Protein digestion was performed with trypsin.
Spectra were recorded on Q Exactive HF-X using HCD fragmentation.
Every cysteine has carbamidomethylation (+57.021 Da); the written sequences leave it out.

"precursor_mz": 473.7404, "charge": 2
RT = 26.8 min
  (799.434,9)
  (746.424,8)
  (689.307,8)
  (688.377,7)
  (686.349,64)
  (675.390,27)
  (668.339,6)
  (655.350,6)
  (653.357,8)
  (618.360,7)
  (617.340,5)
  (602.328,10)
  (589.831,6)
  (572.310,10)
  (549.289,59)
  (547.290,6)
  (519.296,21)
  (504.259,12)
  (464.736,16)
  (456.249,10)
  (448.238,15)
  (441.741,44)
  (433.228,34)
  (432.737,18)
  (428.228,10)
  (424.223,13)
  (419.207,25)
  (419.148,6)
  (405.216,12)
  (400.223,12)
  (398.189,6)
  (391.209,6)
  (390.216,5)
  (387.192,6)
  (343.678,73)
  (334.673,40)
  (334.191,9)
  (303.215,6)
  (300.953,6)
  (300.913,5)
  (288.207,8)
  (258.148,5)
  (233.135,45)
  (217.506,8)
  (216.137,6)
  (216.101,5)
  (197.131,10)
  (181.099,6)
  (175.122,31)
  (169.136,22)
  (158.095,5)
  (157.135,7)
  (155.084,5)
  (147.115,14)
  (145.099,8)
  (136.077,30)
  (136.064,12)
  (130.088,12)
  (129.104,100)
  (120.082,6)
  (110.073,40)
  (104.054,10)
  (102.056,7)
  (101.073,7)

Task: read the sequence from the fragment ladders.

The precursor has m/z 473.7404 and charge 2+, which gives a neutral mass of 945.466 Da.

Beginning at water plus a proton (19.018), read the y ions from the C-terminus:
y1 175.122: +156.104 = R
y2 288.207: +113.085 = L/I
y3 448.238: +160.031 = C(+57.02)
y4 549.289: +101.051 = T
y5 686.349: +137.060 = H
y6 799.434: +113.085 = L/I
Last y -> MH+ (whole peptide): 147.04 = M(+15.99)

The peptide comes out as M[Oxidation]LHTCIR, calculated mass 945.452 Da. The masses do not tell L from I, so that choice is not read from the ladders.

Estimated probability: 99%
Peak annotations:
* 104.054 = imm M
* 110.073 = imm H
* 158.095 = y1-NH3
* 175.122 = y1
* 197.131 = b2-CH4SO
* 233.135 = a2
* 288.207 = y2
* 334.191 = b3-CH4SO
* 334.673 = y5-H2O++
* 343.678 = y5++
* 398.189 = b3
* 400.223 = y6++
* 441.741 = p-CH4SO++
* 448.238 = y3
* 464.736 = p-H2O++
* 549.289 = y4
* 668.339 = y5-H2O
* 686.349 = y5
* 799.434 = y6